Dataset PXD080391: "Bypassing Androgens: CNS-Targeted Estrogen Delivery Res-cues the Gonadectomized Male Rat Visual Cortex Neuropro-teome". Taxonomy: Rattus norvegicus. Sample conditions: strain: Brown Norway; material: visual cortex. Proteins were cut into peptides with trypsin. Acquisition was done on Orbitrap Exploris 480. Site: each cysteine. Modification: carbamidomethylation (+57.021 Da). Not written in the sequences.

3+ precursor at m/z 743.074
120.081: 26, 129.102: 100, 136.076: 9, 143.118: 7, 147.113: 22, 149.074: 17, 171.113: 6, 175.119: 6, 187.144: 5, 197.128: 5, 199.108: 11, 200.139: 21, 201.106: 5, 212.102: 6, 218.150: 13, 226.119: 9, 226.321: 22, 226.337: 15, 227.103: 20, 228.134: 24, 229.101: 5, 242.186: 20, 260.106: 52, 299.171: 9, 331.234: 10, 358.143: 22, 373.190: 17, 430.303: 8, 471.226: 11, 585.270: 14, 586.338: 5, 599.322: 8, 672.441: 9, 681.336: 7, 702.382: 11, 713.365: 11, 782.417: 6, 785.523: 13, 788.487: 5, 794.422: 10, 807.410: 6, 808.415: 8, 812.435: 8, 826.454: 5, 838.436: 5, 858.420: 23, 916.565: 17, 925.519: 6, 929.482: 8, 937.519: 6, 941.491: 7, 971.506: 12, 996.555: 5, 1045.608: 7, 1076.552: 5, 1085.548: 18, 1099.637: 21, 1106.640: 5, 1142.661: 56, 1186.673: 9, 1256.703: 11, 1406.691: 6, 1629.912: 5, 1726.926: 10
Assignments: y1-H2O at 129.102, y1 at 147.113, y2-H2O at 200.139, y2 at 218.150, b2 at 260.106, y3 at 331.234, internal-PME at 358.143, b3 at 373.190, y4 at 430.303, internal-PMEI at 471.226, internal-PMEIN at 585.270, y6 at 672.441, internal-PEMLNK at 713.365, y7 at 785.523, b7 at 858.420, y8 at 916.565, b8 at 971.506, y9 at 1045.608, b9 at 1085.548, y10 at 1142.661, y11 at 1256.703, y15 at 1726.926
Rank 1: MQLKPMEINPEMLNKVLAK
Certainty: 0.99
Runners-up: none close
Modified residues: none
Elemental formula: C98H171N25O27S3
Intensity explained: 55%
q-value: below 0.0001
Measured neutral mass: 2226.200 Da